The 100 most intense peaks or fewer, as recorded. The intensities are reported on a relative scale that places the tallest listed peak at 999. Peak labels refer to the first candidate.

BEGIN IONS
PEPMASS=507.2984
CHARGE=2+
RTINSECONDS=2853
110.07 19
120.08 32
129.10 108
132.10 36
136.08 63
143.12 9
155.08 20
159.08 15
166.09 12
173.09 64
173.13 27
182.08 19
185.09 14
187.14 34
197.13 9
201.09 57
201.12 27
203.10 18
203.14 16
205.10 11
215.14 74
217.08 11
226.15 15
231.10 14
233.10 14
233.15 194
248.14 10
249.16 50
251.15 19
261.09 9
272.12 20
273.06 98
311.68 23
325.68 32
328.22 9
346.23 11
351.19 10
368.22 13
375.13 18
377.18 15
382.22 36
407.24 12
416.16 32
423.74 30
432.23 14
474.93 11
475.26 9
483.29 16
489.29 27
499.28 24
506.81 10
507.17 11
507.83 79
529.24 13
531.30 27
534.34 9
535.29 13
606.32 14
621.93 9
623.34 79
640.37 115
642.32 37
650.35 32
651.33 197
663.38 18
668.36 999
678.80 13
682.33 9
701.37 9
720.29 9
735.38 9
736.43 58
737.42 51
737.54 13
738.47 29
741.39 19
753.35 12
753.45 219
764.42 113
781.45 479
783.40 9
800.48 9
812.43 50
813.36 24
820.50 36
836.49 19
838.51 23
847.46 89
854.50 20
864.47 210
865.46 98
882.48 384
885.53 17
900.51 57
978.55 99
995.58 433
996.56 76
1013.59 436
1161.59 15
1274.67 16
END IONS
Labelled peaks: y1 +L = 132.10, y2 +T = 233.15, y3 +I = 346.23, y4 +H = 483.29, y7 +FRV = 885.53, b3 +QFR = 432.23, b4 +V = 531.30, b5 +H = 668.36, b6 +I = 781.45, y2-H2O = 215.14, y3-H2O = 328.22, b5-H2O = 650.35, b5-NH3 = 651.33, b5-H2O++ = 325.68, b6-NH3 = 764.42, b6-H2O++ = 382.22, b7-H2O = 864.47, b7-NH3 = 865.46, a2 = 248.14, a5 = 640.37, a6 = 753.45, precursor = 1013.59, int(HI) = 251.15, imm. H = 110.07, imm. F = 120.08
Best hit: QFRVHITL
Match confidence: 0.99
Other contenders: none found
Molecular formula: C47H76N14O11
Error: +0.4 ppm
Explained intensity: 55%
Backbone bonds with an ion: 6 of 7
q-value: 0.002
Order not shown by the fragments: F2-R3

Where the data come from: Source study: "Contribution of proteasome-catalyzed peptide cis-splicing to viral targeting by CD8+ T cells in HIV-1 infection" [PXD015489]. Material from Homo sapiens was analysed. Recorded for this sample: strain: C8166; material: T cell line cells; treatment: uninfected; extract: HLA class I-bound peptides (W6/32 immunoprecipitation). Which protease was used? None; the peptides were measured undigested. Mass spectrometer: Orbitrap Fusion Lumos.